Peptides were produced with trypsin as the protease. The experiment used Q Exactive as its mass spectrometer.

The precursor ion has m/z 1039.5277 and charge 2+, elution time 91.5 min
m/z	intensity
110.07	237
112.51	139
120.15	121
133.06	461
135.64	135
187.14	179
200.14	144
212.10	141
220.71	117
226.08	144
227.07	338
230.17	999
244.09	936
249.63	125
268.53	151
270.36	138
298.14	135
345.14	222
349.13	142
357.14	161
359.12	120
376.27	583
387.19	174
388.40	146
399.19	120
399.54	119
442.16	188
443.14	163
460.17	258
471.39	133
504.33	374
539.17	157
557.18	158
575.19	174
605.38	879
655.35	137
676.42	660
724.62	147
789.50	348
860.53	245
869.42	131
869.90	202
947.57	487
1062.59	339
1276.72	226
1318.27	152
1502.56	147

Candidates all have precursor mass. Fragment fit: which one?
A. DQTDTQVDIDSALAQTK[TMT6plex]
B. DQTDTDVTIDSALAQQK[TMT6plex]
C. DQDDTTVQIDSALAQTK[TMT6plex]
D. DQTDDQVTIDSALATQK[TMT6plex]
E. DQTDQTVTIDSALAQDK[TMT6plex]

Candidate D. Matched ions (b and y): 10 for A, 5 for B, 10 for C, 13 for D and 4 for E.

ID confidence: confident
Matched peaks: b(2)-H2O+ 226.08 | b(2)-NH3+ 227.07 | intact tag 230.17 | b(2)+ 244.09 | b(3)+ 345.14 | int DDQ 359.12 | y(1)+ 376.27 | int IDSA 387.19 | b(4)-H2O+ 442.16 | b(4)-NH3+ 443.14 | b(4)+ 460.17 | y(2)+ 504.33 | b(5)-H2O+ 557.18 | b(5)+ 575.19 | y(3)+ 605.38 | y(4)+ 676.42 | y(5)+ 789.50 | y(6)+ 860.53 | y(7)+ 947.57 | y(8)+ 1062.59 | y(10)+ 1276.72